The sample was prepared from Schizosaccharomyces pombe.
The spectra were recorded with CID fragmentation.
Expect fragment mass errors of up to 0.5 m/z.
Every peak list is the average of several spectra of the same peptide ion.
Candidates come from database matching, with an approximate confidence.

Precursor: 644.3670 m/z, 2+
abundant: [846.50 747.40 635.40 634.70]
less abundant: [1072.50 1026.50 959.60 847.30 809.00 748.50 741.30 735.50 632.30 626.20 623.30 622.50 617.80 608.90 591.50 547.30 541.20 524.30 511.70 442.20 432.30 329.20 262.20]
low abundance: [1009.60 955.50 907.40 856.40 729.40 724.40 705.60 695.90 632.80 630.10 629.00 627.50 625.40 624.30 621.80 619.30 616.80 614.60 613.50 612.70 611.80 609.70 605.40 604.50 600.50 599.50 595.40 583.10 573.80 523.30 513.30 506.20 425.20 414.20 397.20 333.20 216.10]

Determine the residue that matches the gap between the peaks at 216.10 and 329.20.
Difference 113.10, in line with leucine or isoleucine (L/I) (residue mass 113.08).

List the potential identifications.
TNLLVVTDVASR (99%)

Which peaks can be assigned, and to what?
y2 (262.20), y3 (333.20), y4 (432.30), y5 (547.30), y7 (747.40), y8 (846.50), y9 (959.60), b2 (216.10), b3 (329.20), b4 (442.20), b5 (541.20), b8 (856.40), b9 (955.50), b10 (1026.50), y7-H2O (729.40), b4-NH3 (425.20), b5-H2O (523.30), b5-NH3 (524.30), b6-H2O (622.50), b6-NH3 (623.30), b7-NH3 (724.40), b10-NH3 (1009.60), a5 (513.30), p-H2O 2+ (635.40), b6-NH3 isotope (624.30), y7 isotope (748.50)

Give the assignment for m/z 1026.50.
You are looking at b10 at m/z 1026.50, which corresponds to the first 10 residues (TNLLVVTDVA), charge 1+.

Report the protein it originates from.
ATP-dependent RNA helicase dbp10 (dbp10, Q09719), residues 397 to 408.

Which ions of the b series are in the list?
b2, b3, b4, b5, b8, b9 and b10.